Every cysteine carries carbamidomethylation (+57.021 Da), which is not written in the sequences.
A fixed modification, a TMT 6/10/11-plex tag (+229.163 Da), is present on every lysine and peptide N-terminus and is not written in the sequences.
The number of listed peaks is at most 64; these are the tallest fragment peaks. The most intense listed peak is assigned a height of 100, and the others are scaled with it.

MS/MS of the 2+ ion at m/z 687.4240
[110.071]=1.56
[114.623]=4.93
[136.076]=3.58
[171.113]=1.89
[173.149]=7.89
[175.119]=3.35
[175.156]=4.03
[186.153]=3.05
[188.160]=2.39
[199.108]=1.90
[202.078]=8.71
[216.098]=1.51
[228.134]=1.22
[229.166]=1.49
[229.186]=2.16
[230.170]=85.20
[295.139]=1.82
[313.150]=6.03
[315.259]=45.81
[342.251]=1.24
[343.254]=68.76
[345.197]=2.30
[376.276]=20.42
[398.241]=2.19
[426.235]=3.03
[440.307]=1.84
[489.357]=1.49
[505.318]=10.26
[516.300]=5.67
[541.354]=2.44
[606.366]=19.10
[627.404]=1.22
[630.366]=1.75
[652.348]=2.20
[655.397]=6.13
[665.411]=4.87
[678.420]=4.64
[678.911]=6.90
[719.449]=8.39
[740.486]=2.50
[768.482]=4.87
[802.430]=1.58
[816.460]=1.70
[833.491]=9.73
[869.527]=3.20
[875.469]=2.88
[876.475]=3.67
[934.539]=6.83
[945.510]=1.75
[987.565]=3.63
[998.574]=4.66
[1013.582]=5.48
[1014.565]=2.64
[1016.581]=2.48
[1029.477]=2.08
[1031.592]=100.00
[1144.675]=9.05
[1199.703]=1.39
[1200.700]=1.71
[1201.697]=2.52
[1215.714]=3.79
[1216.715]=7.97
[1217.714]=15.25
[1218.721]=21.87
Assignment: LPTNLTEK (almost certain)
Modified residues: only the fixed ones | Monoisotopic mass: 1372.8332 Da | Error: +0.2 ppm | Intensity explained: 76% | Precursor neutral mass: 1372.833 Da | Order not fixed by the main ion series: none
Peaks accounted for:
| m/z | ion |
|---|---|
| 171.113 | int. PT-CO |
| 199.108 | int. PT |
| 216.098 | int. TN |
| 228.134 | int. NL |
| 230.170 | cleaved tag |
| 295.139 | int. PTN-H2O |
| 313.150 | int. PTN |
| 315.259 | a1 |
| 343.254 | b1 |
| 376.276 | y1 |
| 426.235 | int. PTNL |
| 440.307 | b2 |
| 505.318 | y2 |
| 516.300 | y7++ |
| 541.354 | b3 |
| 606.366 | y3 |
| 627.404 | a4 |
| 655.397 | b4 |
| 678.420 | parent-H2O++ |
| 678.911 | parent-NH3++ |
| 719.449 | y4 |
| 740.486 | a5 |
| 768.482 | b5 |
| 816.460 | y5-NH3 |
| 833.491 | y5 |
| 869.527 | b6 |
| 934.539 | y6 |
| 998.574 | b7 |
| 1013.582 | y7-H2O |
| 1014.565 | y7-NH3 |
| 1031.592 | y7 |

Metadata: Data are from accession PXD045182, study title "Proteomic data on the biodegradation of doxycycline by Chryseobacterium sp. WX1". The sample analysed here came from Chryseobacterium sp. P567. Recorded for this sample: strain: WX1; material: cells; time: 24 h; medium: doxycycline degradation medium. Digest: trypsin. Mass spectrometer Orbitrap Exploris 480, fragmentation HCD.